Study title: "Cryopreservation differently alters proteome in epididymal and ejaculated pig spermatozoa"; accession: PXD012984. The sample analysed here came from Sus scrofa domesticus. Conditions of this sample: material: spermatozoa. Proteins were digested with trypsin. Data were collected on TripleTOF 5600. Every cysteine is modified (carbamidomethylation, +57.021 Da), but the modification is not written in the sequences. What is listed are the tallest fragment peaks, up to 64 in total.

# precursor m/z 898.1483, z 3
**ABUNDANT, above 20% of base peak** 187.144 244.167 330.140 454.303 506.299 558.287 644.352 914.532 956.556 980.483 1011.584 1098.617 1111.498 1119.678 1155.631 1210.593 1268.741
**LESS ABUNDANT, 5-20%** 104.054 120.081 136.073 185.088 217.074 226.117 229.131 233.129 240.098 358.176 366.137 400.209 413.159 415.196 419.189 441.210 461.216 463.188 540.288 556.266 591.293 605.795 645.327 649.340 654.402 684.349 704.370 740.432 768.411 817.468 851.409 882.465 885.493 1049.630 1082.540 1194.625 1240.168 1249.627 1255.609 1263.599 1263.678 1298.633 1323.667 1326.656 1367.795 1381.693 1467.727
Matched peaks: 104.054 [M immonium], 120.081 [F immonium], 136.073 [Y immonium], 187.144 [a2+], 244.167 [y2+], 358.176 [int PPY], 454.303 [y4+], 506.299 [y9++], 817.468 [y7+], 914.532 [y8+], 1011.584 [y9+], 1098.617 [y10+], 1155.631 [y11+], 1194.625 [b10+], 1268.741 [y12+], 1367.795 [y13+]
Putative peptide: TIPYSDKLFEMVLGSPPYTVPLPK
Certainty: probable, 90%
Molecular formula: C128H198N26O35S
Monoisotopic mass: 2691.4234 Da
Intensity explained: 45%
Precursor neutral mass: 2691.423 Da